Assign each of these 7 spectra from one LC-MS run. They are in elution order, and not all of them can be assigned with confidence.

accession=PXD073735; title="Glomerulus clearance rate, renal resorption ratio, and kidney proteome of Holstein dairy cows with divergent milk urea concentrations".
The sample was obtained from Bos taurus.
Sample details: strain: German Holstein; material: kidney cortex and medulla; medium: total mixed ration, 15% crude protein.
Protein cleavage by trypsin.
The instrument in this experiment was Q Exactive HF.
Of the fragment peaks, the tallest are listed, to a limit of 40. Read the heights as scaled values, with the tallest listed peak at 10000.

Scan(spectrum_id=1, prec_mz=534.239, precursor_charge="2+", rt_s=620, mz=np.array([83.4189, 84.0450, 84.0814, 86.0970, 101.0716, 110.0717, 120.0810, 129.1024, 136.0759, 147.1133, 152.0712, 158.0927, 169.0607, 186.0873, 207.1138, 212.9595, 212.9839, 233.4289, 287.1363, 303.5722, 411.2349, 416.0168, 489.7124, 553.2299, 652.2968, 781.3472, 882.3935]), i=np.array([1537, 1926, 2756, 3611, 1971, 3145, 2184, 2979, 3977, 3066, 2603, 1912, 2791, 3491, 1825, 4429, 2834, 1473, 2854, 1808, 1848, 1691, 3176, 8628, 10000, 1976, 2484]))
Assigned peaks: y1 +K (147.1133); y5 (553.2299); y6 +V (652.2968); y7 +E (781.3472); y8 +T (882.3935); b2 +AN (186.0873); b3 +T (287.1363); y1-H2O (129.1024); y9-H2O^2+ (489.7124); b2-NH3 (169.0607); a2 (158.0927); immonium E-H2O (84.0450); immonium K-NH3 (84.0814)
Match: ANTEVGDM[+31.9898]AK [85%]; alternatively none of these [15%]
Modifications: dioxidation on M8
Bonds covered: 5 of 9
Neutral mass: 1066.463 Da

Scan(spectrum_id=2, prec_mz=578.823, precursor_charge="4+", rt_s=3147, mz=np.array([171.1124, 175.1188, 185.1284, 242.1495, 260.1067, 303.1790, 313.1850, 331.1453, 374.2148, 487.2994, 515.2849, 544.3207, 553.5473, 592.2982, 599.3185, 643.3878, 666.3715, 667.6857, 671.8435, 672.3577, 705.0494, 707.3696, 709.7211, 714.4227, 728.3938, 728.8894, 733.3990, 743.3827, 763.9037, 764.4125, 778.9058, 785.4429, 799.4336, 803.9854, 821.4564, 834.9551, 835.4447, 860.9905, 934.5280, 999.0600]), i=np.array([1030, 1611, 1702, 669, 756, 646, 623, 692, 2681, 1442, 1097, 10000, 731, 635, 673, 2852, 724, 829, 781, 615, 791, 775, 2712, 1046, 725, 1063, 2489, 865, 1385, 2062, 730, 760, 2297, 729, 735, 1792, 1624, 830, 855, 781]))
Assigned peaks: y1 +R (175.1188); y2 +Q (303.1790); y3 +A (374.2148); y4 +L (487.2994); y5 +G (544.3207); y6 +V (643.3878); y7 +A (714.4227); y17^2+ (860.9905); y18^2+ +F (934.5280); y21^3+ +MGA (709.7211); y22^3+ +A (733.3990); b2 +IA (185.1284); b14^2+ (728.3938); b15^2+ +A (763.9037); b16^2+ +A (799.4336); b17^2+ +A (834.9551); int VA (171.1124); int VAA (242.1495); int AMG (260.1067); int LAQ (313.1850); int AMGA (331.1453); b14^2+ iso1 (728.8894); b15^2+ iso1 (764.4125)
Match: IAMGAFDKTRPPVAAAAVGLAQR picked at isotope +1 [99%]
Modifications: none
Bonds covered: 13 of 22
Neutral mass: 2311.263 Da (M+1 peak)

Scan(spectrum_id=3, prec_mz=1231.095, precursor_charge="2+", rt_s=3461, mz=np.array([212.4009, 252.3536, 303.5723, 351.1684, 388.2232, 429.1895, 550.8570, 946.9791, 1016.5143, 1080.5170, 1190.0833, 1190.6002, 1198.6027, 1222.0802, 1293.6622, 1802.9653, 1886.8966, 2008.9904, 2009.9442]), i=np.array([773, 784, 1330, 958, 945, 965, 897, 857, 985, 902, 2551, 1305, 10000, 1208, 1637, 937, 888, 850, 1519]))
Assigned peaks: y3 +M[+15.9949]GK (351.1684); y10 (1080.5170); y12 +GR (1293.6622); y18^2+ (1016.5143); b3 +WNQ (429.1895); b17 (2008.9904); y4-CH4SO (388.2232); precursor-CH4SO^2+ (1198.6027); precursor-NH3^2+ (1222.0802)
Match: WNQFYSEVLGRPTTLSETM[+15.9949]GK picked at isotope +1 [85%]; alternatively none of these [15%]
Modifications: oxidation on M19
Bonds covered: 5 of 20
Neutral mass: 2460.175 Da (M+1 peak)

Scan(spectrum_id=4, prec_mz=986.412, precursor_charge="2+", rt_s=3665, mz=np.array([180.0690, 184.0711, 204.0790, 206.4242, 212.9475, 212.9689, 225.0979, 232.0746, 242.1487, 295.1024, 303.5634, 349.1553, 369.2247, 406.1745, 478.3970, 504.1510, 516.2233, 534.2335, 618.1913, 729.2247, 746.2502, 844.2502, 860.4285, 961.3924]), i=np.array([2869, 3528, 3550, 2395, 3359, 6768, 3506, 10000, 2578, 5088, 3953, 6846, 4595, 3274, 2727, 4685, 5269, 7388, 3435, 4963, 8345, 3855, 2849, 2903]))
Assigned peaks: y3 +C[+71.0371]GV (349.1553); y4 +G (406.1745); y5 +Q (534.2335); b2 +SH (225.0979); b4 +C[+47.9847]Q (504.1510); b5 +N (618.1913); b6 +Q (746.2502); b6-NH3 (729.2247); b7-NH3 (844.2502); int GC[+71.0371]-CO (204.0790); int GC[+71.0371] (232.0746); int IQ (242.1487)
Match: SHC[+47.9847]QNQDLTSYIQGC[+71.0371]GV [40%]; alternatively none of these [60%]
Neutral mass: 1970.809 Da

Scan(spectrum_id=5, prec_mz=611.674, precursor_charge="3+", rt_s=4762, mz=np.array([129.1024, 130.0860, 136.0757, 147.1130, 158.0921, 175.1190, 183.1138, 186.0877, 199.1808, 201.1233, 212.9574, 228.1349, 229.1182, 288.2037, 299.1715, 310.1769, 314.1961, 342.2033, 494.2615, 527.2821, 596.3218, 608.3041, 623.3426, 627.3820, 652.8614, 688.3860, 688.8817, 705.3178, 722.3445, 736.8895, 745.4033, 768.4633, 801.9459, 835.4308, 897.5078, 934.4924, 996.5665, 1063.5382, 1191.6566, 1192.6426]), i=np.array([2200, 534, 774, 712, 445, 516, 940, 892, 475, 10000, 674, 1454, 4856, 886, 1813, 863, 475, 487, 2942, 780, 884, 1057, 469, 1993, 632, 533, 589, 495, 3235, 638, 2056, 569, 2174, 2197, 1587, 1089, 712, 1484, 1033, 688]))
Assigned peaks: y1 +K (147.1130); y2 +Y (310.1769); y4 +PS (494.2615); y5 +N (608.3041); y6 +N (722.3445); y7 +I (835.4308); y8 +V (934.4924); y9 +E (1063.5382); y10 +K (1191.6566); y10^2+ (596.3218); y11^2+ +L (652.8614); y12^2+ +A (688.3860); y13^2+ +N (745.4033); y14^2+ +L (801.9459); b2 +DL (229.1182); b3 +L (342.2033); b5 +NA (527.2821); b7 +LK (768.4633); b8 +E (897.5078); b9 +V (996.5665); y1-H2O (129.1024); y1-NH3 (130.0860); y6-NH3 (705.3178); y13-NH3^2+ (736.8895); b6-NH3 (623.3426); a2 (201.1233); int NA-CO (158.0921); int NA (186.0877); int LN (228.1349); int LNA (299.1715); immonium Y (136.0757); y12^2+ iso1 (688.8817)
Match: DLLNALKEVINNPSYK picked at isotope +2 [99%]
Modifications: none
Bonds covered: 13 of 15
Neutral mass: 1832.000 Da (M+2 peak)

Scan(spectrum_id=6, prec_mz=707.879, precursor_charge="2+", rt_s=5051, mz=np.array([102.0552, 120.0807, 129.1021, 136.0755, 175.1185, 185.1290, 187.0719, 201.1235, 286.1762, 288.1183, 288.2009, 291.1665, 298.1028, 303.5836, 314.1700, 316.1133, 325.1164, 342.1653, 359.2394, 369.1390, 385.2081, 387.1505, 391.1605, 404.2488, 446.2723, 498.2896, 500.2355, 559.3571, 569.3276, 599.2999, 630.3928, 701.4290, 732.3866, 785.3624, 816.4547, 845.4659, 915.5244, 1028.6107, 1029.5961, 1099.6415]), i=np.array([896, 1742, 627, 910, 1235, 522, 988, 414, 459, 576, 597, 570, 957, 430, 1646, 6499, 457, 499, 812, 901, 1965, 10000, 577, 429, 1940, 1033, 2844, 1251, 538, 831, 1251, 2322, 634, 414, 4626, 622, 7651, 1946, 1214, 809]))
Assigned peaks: y1 +R (175.1185); y2 +L (288.2009); y3 +A (359.2394); y4 +S (446.2723); y5 +L (559.3571); y6 +A (630.3928); y7 +A (701.4290); y8 +D (816.4547); y9 +V (915.5244); y10 +I (1028.6107); y11 +A (1099.6415); b2 +[+27.9949]-TG (187.0719); b3 +E (316.1133); b4 +A (387.1505); b5 +I (500.2355); b6 +V (599.2999); b8 +DA (785.3624); b3-H2O (298.1028); b4-H2O (369.1390); a1 (102.0552); a3 (288.1183); int AI (185.1290); int LS (201.1235); int EAI (314.1700)
Match: [+27.9949]-TGEAIVDAALSALR [85%]; alternatively none of these [15%]
Modifications: formylation on the N-terminus
Bonds covered: 12 of 13
Neutral mass: 1413.743 Da

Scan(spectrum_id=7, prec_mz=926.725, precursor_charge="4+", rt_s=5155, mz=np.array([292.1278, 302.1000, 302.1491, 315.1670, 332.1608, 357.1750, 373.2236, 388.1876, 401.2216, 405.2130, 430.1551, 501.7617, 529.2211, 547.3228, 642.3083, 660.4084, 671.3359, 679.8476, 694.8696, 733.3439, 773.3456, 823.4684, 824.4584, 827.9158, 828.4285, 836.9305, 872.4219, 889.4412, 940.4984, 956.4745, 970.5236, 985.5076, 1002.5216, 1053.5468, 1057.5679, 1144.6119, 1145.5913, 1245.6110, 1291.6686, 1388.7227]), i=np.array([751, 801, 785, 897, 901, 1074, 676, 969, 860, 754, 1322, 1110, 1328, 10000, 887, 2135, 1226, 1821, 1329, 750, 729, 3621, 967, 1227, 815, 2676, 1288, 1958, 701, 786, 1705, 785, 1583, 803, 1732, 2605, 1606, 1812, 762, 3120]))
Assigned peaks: y5 (547.3228); y6 +L (660.4084); y7 +Y (823.4684); y9 +SF (1057.5679); y10 +S (1144.6119); y11 +F (1291.6686); y12 +P (1388.7227); y12^2+ (694.8696); b2 +QY (292.1278); b3 +L (405.2130); b6 +AQE (733.3439); b8 +GV (889.4412); b9 +I (1002.5216); b11 +DQ (1245.6110); b3-NH3 (388.1876); b7-NH3 (773.3456); b8-NH3 (872.4219); b9-NH3 (985.5076); int DAD (302.1000); int PGF (302.1491); int ISN (315.1670); int PFS (332.1608); int IDQ (357.1750)
Match: QYLAQEGVIDQISNIIVGADADPFSSFYLPGFVK picked at isotope +2 [90%]
Modifications: none
Bonds covered: 13 of 33
Neutral mass: 3702.871 Da (M+2 peak)